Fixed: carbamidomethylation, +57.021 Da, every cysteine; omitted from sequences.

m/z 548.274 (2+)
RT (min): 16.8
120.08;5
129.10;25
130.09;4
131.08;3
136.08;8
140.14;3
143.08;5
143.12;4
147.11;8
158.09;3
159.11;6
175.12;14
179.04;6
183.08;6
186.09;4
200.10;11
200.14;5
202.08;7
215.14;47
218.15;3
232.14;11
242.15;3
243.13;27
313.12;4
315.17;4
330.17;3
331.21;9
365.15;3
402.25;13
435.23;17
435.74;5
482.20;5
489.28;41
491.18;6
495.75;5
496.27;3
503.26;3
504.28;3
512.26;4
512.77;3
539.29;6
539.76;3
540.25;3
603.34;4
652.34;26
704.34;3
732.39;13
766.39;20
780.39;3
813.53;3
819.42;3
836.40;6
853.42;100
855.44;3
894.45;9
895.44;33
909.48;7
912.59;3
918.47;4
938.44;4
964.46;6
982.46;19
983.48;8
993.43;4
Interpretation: LESNYSAVGR 99%
Molecular formula: C46H74N14O17
Matched intensity: 57%
Precursor neutral mass: 1094.533 Da
Explained peaks:
- 136.08: imm. Y
- 158.09: y1-17
- 175.12: y1
- 202.08: internal-SN
- 215.14: a2
- 232.14: y2
- 243.13: b2
- 330.17: b3
- 331.21: y3
- 365.15: internal-SNY
- 402.25: y4
- 489.28: y5
- 539.76: p-17^2+
- 652.34: y6
- 766.39: y7
- 836.40: y8-17
- 853.42: y8
- 982.46: y9

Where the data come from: Digest: trypsin. Acquisition: HCD on LTQ Orbitrap Elite.